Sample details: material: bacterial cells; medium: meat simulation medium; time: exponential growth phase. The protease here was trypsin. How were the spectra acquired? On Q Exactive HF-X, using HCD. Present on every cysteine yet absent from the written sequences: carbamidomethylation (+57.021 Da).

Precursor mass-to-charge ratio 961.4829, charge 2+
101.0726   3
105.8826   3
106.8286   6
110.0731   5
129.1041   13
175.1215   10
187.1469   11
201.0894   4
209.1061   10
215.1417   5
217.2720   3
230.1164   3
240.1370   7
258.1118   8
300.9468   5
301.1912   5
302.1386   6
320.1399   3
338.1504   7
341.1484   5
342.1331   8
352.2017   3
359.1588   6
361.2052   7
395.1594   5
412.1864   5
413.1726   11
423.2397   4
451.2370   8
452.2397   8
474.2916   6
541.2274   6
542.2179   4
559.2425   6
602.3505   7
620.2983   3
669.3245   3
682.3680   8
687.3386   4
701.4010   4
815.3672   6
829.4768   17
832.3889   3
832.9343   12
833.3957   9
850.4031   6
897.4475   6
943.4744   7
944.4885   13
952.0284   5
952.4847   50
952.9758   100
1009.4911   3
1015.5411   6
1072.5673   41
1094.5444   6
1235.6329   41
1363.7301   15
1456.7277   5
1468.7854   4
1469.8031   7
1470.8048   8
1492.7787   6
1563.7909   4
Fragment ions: 175.1215 (y1 +R), 361.2052 (y2 +W), 474.2916 (y3 +L), 602.3505 (y4 +Q), 829.4768 (y6 +QV), 1015.5411 (y8 +AD), 1072.5673 (y9 +G), 1235.6329 (y10 +Y), 1363.7301 (y11 +K), 682.3680 (y11++), 1492.7787 (y12 +E), 1563.7909 (y13 +A), 832.9343 (y14++ +T), 897.4475 (y15++ +E), 258.1118 (b2 +QE), 359.1588 (b3 +T), 559.2425 (b5 +AE), 687.3386 (b6 +K), 850.4031 (b7 +Y), 341.1484 (b3-H2O), 342.1331 (b3-NH3), 412.1864 (b4-H2O), 413.1726 (b4-NH3), 541.2274 (b5-H2O), 542.2179 (b5-NH3), 669.3245 (b6-H2O), 832.3889 (b7-H2O), 101.0726 (a1), 230.1164 (a2), 952.4847 (parent-H2O++), 952.9758 (parent-NH3++), 201.0894 (int(AE)), 302.1386 (int(ETA))
Interpretation: QETAEKYGADQVQLWR
Assignment confidence: probable
Modified residues: none
Chemical formula: C84H128N24O28
Precursor error: +9.5 ppm
Share of listed intensity explained: 69%
Bond coverage: 13 of 15
Protein: 2,3-bisphosphoglycerate-dependent phosphoglycerate mutase (gpmA, A0AAW9K2P9)
Protein positions: 98-113
Organism: Carnobacterium maltaromaticum
Residues the ladder does not order: A9-D10, Q11-V12